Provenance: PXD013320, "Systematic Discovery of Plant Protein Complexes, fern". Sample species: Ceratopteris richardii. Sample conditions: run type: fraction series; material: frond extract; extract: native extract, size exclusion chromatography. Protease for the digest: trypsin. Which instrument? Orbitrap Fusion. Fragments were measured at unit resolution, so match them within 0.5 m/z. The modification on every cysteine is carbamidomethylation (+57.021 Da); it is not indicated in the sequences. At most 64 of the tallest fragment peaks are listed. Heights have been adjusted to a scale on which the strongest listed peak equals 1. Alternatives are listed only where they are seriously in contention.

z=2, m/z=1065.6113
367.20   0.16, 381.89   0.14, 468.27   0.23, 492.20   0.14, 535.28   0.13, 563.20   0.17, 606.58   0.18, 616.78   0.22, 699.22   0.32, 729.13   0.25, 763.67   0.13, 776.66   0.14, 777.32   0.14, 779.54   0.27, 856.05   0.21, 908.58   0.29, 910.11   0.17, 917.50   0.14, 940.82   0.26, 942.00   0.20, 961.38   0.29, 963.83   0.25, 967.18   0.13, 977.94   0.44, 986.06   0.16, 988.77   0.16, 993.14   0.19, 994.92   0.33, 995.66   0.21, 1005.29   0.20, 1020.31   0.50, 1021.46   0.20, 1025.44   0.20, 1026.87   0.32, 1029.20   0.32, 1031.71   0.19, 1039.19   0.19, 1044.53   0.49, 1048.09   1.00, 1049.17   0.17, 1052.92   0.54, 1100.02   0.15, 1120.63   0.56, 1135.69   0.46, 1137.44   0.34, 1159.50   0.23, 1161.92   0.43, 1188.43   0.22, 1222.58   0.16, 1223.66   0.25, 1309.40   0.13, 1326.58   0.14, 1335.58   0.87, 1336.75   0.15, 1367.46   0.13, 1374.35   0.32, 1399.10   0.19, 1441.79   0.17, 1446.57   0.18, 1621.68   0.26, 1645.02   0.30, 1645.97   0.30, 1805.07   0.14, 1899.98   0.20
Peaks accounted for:
y4 492.20
y11 1135.69
y12 1222.58
y16 1645.02
b9 908.58
b10 995.66
b5-H2O 468.27
y16 13C 1645.97
Peptide: DVLSAPVIISASTASLLFLGR
Confidence: 0.50